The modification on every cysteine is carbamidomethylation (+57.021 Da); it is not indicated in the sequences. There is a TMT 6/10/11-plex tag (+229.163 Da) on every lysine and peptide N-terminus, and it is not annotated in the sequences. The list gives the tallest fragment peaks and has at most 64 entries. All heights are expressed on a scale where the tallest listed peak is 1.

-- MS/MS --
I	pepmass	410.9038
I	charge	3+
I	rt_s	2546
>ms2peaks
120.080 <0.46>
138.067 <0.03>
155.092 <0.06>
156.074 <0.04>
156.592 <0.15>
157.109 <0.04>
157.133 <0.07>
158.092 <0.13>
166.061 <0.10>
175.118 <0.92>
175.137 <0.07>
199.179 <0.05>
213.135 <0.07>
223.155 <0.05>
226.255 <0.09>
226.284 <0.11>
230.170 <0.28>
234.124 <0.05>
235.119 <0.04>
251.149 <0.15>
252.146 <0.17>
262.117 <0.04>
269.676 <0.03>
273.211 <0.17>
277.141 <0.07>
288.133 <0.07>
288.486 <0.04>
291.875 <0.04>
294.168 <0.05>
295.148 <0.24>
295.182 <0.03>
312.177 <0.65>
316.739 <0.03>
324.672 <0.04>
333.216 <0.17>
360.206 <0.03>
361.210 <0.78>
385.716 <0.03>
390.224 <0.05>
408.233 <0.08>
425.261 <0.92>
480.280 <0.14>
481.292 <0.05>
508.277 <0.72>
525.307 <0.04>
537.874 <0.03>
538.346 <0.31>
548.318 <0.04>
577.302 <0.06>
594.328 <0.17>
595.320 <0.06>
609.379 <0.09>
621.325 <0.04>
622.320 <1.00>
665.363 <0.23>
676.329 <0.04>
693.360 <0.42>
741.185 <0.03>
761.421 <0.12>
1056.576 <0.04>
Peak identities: 120.08 -> imm. F; 156.59 -> y2^2; 157.11 -> y1-H2O; 158.09 -> y1-NH3; 175.12 -> y1; 213.14 -> y3^2; 223.16 -> internal-IH-CO; 230.17 -> cleaved tag; 234.12 -> internal-FN-CO; 251.15 -> internal-IH; 262.12 -> internal-FN; 269.68 -> y4^2; 294.17 -> y2-H2O; 295.15 -> y2-NH3; 312.18 -> y2; 333.22 -> a1; 361.21 -> b1; 408.23 -> y3-NH3; 425.26 -> y3; 480.28 -> a2; 508.28 -> b2; 538.35 -> y4; 594.33 -> a3; 609.38 -> y5; 622.32 -> b3; 665.36 -> a4; 676.33 -> b4-NH3; 693.36 -> b4; 1056.58 -> b7
Peptide matches: {"MFNALIHR": "99%"}
PTMs: only the fixed ones
Precursor error: -0.8 ppm
Intensity explained: 81%
Backbone bonds with an ion: 7 of 7
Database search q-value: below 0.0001
Protein's organism: Homo sapiens
Measured neutral mass: 1229.690 Da
Residues whose order the peaks leave open: none

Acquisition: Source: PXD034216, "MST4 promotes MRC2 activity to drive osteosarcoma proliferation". Sample from Homo sapiens. Peptides were generated by digestion with trypsin. Instrument: Orbitrap Fusion (fragmentation by HCD).